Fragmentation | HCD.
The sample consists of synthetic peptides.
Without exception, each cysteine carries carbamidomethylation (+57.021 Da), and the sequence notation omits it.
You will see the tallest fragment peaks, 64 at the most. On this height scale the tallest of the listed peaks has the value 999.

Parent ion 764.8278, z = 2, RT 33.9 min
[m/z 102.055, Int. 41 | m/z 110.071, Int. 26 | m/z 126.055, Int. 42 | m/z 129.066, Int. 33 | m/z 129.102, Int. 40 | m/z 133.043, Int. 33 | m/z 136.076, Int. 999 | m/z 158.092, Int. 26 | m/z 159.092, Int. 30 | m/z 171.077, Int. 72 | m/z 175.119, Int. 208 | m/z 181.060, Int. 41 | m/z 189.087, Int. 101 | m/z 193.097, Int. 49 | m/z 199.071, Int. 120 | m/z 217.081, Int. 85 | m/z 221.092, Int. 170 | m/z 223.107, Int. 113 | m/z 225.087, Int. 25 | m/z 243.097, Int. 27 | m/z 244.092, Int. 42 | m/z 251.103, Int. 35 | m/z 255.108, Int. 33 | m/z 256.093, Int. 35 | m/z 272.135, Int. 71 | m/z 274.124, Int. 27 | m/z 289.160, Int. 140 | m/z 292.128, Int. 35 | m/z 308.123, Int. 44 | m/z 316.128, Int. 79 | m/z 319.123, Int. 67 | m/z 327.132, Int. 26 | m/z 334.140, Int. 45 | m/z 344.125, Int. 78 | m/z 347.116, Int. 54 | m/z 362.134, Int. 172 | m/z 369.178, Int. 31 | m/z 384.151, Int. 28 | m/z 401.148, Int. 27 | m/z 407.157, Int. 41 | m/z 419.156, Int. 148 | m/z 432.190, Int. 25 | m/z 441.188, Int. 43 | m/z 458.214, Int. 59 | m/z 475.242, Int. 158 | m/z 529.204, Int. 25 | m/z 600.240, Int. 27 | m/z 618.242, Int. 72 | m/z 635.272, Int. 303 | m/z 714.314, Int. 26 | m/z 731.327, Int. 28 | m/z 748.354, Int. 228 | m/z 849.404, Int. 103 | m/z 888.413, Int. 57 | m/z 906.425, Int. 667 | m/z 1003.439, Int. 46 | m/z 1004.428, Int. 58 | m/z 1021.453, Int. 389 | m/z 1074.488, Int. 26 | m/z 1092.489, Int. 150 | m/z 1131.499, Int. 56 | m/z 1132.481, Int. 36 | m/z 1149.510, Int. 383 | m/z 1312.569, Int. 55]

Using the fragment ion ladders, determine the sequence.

For the precursor at m/z 764.8278 in charge state 2+, the neutral mass is 1527.641 Da.

y-ion series, C-terminus onward, starting at 19.018 (water plus a proton):
y1 175.119: +156.101 = R
y2 289.160: +114.041 = N
y3 475.242: +186.082 = W
y4 635.272: +160.030 = C(+57.02)
y5 748.354: +113.082 = L/I
y6 849.404: +101.050 = T
y7 906.425: +57.021 = G
y8 1021.453: +115.028 = D
y9 1092.489: +71.036 = A
y10 1149.510: +57.021 = G
y11 1312.569: +163.059 = Y
Delta mass, final y ion to intact peptide (MH+): 216.08 = tentatively D + T, or E + S, order unknown

Putting the steps together: <216.08>YGADGTLCWNR. This is not a full sequence. Mass does not tell L from I, so L stands for either.

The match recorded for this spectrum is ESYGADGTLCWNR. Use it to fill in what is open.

216.08 Da is ES, whose residues add up to 216.075.
Whole peptide: calculated 1527.641 Da, measured 1527.641.

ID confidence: 0.99
Ions assigned: imm(Y) 136.076 | y7+ 906.425 | y8+ 1021.453 | y10+ 1149.510 | y4+ 635.272 | y5+ 748.354 | y1+ 175.119 | b3-H2O+ 362.134 | int YG 221.092 | y3+ 475.242 | y9+ 1092.489 | b4-H2O+ 419.156 | y2+ 289.160 | b2-H2O+ 199.071 | int SY-CO 223.107 | y6+ 849.404 | a2+ 189.087 | b2+ 217.081 | y4-NH3+ 618.242 | y2-NH3+ 272.135 | int CW-CO 319.123 | y3-NH3+ 458.214 | y8-NH3+ 1004.428 | y7-H2O+ 888.413 | y10-H2O+ 1131.499 | y11+ 1312.569 | int CW 347.116 | int YG-CO 193.097 | y8-H2O+ 1003.439 | int SYG 308.123 | int GAD 244.092 | a1+ 102.055 | int YGAD 407.157 | y10-NH3+ 1132.481 | int SY 251.103 | int YGA 292.128 | int GA 129.066 | imm(C(cam)) 133.043 | imm(W) 159.092 | y5-NH3+ 731.327 | int LC 274.124 | y1-NH3+ 158.092 | y9-H2O+ 1074.488 | int GTLC 432.190